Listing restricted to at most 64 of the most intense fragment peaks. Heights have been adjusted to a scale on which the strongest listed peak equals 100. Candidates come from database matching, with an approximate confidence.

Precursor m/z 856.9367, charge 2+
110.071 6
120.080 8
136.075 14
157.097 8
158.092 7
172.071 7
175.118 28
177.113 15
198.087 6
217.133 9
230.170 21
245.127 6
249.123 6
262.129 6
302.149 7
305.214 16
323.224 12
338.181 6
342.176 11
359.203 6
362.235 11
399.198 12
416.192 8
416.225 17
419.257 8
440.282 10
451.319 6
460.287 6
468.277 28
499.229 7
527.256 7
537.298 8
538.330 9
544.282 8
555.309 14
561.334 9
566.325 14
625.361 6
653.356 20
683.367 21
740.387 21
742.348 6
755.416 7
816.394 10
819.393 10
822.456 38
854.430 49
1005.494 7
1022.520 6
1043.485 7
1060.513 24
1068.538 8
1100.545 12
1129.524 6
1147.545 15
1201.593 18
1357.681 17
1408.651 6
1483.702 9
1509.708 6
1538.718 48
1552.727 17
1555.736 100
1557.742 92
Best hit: (tmtpro)-GGFSPFGNTQGPSR
Certainty: 0.99
Not ruled out: none found
Elemental formula: C69[13C]7H114N20[15N]2O23; Error: -0.8 ppm; Bond coverage: 10 of 13; Protein match: Rab3 GTPase-activating protein non-catalytic subunit (Rab3gap2, Q8BMG7); Neutral mass: 1711.859 Da
Assigned peaks: immonium F at 120.080, y(1)-NH3 at 158.092, y(1) at 175.118, internal PFG at 302.149, intact tag at 305.214, y(3)-NH3 at 342.176, y(3) at 359.203, b(1) at 362.235, y(4)-NH3 at 399.198, internal PFGN at 416.192, y(4) at 416.225, b(2) at 419.257, y(5)-NH3 at 527.256, a(3) at 538.330, y(5) at 544.282, b(3) at 566.325, a(4) at 625.361, b(4) at 653.356, y(7)-NH3 at 742.348, y(8) at 816.394, y(10)-NH3 at 1043.485, y(10) at 1060.513, b(8) at 1068.538, y(11) at 1147.545

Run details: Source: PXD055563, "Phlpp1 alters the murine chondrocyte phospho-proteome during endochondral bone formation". The sample material stems from Mus musculus. Recorded for this sample: material: chondrocytes; extract: total protein (unenriched); fraction: 10. The peptides result from digestion with trypsin. The measurements were made on Orbitrap Fusion Lumos.